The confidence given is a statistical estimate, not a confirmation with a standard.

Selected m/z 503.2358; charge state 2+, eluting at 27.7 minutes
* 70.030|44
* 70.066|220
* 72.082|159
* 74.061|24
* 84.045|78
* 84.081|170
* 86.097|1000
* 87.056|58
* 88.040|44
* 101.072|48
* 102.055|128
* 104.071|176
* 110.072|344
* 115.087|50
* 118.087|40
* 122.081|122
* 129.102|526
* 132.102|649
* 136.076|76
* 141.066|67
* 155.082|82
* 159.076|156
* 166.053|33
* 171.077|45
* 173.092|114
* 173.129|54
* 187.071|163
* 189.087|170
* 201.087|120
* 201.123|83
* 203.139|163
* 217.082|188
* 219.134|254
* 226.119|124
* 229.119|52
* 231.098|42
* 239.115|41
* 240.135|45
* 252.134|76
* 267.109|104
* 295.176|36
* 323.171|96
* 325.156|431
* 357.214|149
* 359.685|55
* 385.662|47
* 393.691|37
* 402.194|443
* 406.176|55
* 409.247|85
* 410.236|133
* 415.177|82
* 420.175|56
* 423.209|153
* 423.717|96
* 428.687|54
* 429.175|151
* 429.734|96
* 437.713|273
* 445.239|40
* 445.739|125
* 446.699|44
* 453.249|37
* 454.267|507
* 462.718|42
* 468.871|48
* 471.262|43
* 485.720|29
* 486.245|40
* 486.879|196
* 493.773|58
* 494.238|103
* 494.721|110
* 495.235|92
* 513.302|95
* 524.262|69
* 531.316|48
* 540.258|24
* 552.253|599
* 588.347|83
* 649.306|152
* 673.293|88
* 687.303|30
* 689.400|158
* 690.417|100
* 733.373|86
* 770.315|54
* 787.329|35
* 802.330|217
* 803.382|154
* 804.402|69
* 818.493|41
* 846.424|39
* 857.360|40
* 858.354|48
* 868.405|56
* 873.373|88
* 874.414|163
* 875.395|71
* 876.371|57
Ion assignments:
m/z 132.102: y1
m/z 219.134: y2
m/z 868.405: y7
m/z 267.109: b2
m/z 673.293: b5
m/z 787.329: b6
m/z 201.123: y2-H2O
m/z 540.258: b4-H2O
m/z 770.315: b6-NH3
m/z 385.662: b6-NH3²⁺
m/z 428.687: b7-H2O²⁺
m/z 429.175: b7-NH3²⁺
m/z 239.115: a2
m/z 494.721: precursor-NH3²⁺
m/z 84.045: E-H2O immonium
m/z 84.081: K-NH3 immonium
m/z 86.097: L/I immonium
m/z 87.056: N immonium
m/z 88.040: D immonium
m/z 102.055: E immonium
m/z 110.072: H immonium
m/z 136.076: Y immonium
Proposed sequence: HEKYDNSL
Reliability: 0.98
Mods: none
Precursor error: +0.7 ppm
Intensity explained: 28%
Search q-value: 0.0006
Species: Homo sapiens
Likely co-fragmented peptide: REHEPPGAL, charge 2, m/z 503.26; its peaks: y2 203.139, y4 357.214, b3 423.209, y5 454.267, b4 552.253, b5 649.306, b7 803.382, b8 874.414

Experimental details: Sample from Homo sapiens. No digest: the peptides were measured without adding a protease. Fragmentation was carried out by HCD, with Q Exactive as the instrument.